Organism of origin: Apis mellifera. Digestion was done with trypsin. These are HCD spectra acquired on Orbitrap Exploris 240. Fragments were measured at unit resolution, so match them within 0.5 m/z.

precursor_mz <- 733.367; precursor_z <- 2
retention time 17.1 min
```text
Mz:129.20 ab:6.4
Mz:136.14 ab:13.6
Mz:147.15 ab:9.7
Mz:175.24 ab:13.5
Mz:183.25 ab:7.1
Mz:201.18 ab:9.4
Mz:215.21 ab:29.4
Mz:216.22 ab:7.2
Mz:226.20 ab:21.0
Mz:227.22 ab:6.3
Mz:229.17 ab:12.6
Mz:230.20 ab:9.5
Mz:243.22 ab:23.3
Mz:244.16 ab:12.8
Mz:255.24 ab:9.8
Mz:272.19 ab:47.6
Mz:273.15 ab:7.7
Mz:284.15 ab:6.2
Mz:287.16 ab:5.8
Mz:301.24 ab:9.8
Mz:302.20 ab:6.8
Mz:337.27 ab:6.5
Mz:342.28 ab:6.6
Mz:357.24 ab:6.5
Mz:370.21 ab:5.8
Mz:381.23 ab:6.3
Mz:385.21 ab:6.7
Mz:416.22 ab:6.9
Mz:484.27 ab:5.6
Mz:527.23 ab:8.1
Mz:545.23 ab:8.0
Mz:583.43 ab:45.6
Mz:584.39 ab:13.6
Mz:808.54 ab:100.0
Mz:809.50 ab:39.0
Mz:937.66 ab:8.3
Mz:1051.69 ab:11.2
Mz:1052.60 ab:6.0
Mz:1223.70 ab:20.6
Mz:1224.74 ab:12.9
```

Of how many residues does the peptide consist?
Number of residues: 13.

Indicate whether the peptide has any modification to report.
No, nothing to report.

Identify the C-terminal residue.
That is arginine (R).

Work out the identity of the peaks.
175.24,y1
215.21,a2
226.20,b2-NH3
243.22,b2
255.24,y2-NH3
272.19,y2 or a3
385.21,y3
583.43,y5
584.39,y5 13C
808.54,y7
809.50,y7 13C
937.66,y8
1051.69,y9
1052.60,y9 13C
1223.70,y11
1224.74,y11 13C

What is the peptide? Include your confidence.
IEGDNEPQPTIPR
Certainty: secure

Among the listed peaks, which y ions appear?
y1, y3, y5, y7, y8, y9 and y11.

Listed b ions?
b2.

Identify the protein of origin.
Synaptic functional regulator FMR1 isoform X1 (410580, A0A7M7GVB9), residues 343 to 355.

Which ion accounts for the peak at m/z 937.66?
Ion: y8. m/z: 937.66. Corresponds to the last 8 residues (EPQPTIPR), charge 1+.